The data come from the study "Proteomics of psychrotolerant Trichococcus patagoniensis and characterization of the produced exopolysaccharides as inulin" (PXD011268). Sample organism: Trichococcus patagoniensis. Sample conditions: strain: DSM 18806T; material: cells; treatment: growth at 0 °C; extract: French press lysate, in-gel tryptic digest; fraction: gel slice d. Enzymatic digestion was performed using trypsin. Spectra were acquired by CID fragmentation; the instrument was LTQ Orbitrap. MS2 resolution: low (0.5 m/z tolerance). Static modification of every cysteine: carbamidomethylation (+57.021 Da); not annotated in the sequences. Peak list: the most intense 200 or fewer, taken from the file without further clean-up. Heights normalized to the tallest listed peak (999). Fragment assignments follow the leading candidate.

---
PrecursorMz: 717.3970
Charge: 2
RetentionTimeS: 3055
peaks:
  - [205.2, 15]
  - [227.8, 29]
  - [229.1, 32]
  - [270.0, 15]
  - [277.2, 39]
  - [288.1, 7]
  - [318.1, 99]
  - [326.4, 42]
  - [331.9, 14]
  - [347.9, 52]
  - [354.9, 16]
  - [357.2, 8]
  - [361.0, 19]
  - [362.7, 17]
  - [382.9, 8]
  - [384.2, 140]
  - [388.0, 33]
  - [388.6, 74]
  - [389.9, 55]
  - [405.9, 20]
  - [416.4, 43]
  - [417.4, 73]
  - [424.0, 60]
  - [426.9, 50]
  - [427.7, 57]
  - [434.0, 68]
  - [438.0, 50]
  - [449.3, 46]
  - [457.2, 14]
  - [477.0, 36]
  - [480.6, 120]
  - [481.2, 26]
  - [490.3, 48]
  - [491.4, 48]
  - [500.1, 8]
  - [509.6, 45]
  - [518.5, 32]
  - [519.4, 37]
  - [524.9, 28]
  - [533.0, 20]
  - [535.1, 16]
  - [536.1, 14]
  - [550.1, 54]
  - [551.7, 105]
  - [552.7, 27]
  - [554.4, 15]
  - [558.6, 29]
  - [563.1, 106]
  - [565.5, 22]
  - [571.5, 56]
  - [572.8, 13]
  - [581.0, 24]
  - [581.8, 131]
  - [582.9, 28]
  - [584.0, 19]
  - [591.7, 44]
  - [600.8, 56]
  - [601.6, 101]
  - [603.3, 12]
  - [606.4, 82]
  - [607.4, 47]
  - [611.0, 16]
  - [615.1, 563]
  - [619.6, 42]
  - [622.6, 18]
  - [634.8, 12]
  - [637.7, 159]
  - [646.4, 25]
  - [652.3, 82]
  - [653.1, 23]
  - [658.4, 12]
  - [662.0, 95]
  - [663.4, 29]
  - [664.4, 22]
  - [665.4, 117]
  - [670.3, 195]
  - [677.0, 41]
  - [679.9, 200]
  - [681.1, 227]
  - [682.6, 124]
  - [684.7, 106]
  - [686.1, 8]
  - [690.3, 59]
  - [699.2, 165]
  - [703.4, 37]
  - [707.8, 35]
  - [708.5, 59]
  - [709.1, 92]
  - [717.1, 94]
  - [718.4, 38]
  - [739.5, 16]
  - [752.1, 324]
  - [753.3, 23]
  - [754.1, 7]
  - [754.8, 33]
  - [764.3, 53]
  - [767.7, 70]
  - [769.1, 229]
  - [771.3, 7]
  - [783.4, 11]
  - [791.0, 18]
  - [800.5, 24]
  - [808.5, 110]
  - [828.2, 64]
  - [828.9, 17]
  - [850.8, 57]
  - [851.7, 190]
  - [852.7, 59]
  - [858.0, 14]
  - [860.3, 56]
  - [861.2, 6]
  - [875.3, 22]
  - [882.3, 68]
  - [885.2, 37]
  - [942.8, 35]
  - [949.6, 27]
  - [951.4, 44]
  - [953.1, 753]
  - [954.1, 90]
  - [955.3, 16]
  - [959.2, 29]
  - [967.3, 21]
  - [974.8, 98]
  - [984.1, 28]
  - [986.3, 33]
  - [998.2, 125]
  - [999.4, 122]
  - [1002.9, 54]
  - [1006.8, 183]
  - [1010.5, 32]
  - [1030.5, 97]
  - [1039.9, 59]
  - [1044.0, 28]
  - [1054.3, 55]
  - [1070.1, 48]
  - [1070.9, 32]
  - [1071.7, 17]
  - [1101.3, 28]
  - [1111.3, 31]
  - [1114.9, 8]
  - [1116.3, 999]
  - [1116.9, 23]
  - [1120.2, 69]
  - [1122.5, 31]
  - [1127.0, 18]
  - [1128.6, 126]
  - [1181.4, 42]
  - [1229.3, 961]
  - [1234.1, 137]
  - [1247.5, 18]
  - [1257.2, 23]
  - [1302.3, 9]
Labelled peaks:
m/z 318.1: y2+
m/z 764.3: y6+
m/z 426.9: b4+
m/z 670.3: b7+
m/z 769.1: b8+
m/z 882.3: b9+
m/z 953.1: b10+
m/z 1116.3: b11+
m/z 1229.3: b12+
m/z 615.1: b12++
m/z 752.1: b8-NH3+
m/z 954.1: b10+ isotope
Candidate: AKNIGGEVLAYIW
Estimated confidence: 0.98
Next best: none in contention
PTMs: none; Monoisotopic mass: 1432.7715 Da; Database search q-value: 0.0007; Protein match: Small ribosomal subunit protein uS8 (rpsH, A0A2T5IPA9); Protein's organism: Trichococcus patagoniensis; Measured neutral mass: 1432.779 Da; Order taken from the database: A1-I4, G5-E7